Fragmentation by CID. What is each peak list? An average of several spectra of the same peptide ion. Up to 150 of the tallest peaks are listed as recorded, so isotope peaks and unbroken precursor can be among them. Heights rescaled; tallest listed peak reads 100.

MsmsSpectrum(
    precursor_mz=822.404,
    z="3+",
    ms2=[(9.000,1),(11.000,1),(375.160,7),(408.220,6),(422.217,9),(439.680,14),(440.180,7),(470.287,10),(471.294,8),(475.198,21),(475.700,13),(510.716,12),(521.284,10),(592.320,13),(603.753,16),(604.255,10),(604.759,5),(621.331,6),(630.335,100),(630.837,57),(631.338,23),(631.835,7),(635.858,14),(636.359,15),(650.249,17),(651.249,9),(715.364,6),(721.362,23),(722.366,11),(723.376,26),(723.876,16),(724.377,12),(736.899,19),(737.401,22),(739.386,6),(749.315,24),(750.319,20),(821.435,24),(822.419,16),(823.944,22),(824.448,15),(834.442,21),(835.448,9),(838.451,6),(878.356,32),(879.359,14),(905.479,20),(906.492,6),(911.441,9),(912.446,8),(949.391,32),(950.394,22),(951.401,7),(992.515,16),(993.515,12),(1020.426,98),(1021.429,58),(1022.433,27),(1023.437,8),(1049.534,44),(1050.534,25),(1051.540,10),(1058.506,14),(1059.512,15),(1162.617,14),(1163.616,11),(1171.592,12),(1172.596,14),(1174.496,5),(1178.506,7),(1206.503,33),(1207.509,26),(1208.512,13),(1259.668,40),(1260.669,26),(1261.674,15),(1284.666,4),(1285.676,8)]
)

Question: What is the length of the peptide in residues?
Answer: A total of 23 residues.

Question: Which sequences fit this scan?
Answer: HGEYYVEAAWPLGSAIEAVSSTK
Match probability: 0.99

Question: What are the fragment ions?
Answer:
ion	m/z
y4	422.22
y5	521.28
y6	592.32
y7	721.36
y8	834.44
y9	905.48
y10	992.52
y11	1049.53
y12	1162.62
y13	1259.67
y13(2+)	630.34
y14(2+)	723.38
b5	650.25
b6	749.32
b6(2+)	375.16
b7	878.36
b7(2+)	439.68
b8	949.39
b8(2+)	475.20
b9	1020.43
b9(2+)	510.72
b10	1206.50
b10(2+)	603.75
y13-18(2+)	621.33
a10	1178.51
b7(2+)+i	440.18
b8(2+)+i	475.70
b10(2+)+i	604.26
b10(2+)+2i	604.76
y13(2+)+i	630.84
y13(2+)+2i	631.34
y13(2+)+3i	631.84
b5+i	651.25
y7+i	722.37
y14(2+)+i	723.88
y14(2+)+2i	724.38
b6+i	750.32
y8+i	835.45
b7+i	879.36
y9+i	906.49
b8+i	950.39
b8+2i	951.40
y10+i	993.52
b9+i	1021.43
b9+2i	1022.43
b9+3i	1023.44
y11+i	1050.53
y11+2i	1051.54
y12+i	1163.62
b10+i	1207.51
b10+2i	1208.51
y13+i	1260.67
y13+2i	1261.67

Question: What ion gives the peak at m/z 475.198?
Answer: m/z 475.198 = b8(2+); the first 8 residues (HGEYYVEA), charge 2+.